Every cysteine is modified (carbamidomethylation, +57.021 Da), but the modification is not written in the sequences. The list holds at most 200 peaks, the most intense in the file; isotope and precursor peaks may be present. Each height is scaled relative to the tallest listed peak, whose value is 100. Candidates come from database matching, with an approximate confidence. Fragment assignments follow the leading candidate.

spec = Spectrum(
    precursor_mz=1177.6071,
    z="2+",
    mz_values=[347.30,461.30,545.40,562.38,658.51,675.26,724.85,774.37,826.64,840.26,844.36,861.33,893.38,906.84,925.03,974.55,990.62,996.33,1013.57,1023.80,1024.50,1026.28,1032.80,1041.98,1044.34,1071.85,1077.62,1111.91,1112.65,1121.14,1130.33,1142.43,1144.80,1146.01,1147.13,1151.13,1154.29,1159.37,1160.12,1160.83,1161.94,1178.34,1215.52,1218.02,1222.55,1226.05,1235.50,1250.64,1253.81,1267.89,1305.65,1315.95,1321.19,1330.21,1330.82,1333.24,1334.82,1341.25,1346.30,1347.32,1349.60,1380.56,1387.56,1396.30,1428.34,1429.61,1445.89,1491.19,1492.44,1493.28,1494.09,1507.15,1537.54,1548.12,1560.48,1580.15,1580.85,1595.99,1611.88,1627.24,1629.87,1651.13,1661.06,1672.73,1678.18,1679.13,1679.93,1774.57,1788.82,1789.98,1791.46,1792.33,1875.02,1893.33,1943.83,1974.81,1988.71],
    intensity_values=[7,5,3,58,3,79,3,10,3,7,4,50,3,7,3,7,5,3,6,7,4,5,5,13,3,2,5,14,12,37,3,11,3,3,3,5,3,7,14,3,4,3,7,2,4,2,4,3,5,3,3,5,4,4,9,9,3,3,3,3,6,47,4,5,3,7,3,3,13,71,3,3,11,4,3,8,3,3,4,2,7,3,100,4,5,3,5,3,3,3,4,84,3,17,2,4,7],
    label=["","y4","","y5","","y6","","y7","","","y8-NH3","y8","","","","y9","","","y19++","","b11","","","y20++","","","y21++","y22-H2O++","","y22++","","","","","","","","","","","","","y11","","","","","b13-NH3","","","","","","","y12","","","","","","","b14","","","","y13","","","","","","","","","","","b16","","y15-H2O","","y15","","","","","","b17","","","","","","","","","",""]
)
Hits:
1) [Acetyl]-ASAGPGLESLVDQIISVITNDGR, probability 99%
Theoretical neutral mass: 2353.2125 Da
Mass error: -5.5 ppm
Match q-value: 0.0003
From protein: U6 snRNA-associated Sm-like protein LSm8 (LSM8, B9FLX7)
Organism: Oryza sativa
Measured neutral mass: 2353.200 Da

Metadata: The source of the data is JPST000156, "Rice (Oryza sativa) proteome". The sample is from Oryza sativa. Sample conditions: material: undifferentiated cultured cells; extract: tryptic digest; fraction: IEF fraction 1. Proteolytic enzyme: trypsin. Spectra from LTQ Orbitrap. Fragment tolerance: 0.5 m/z.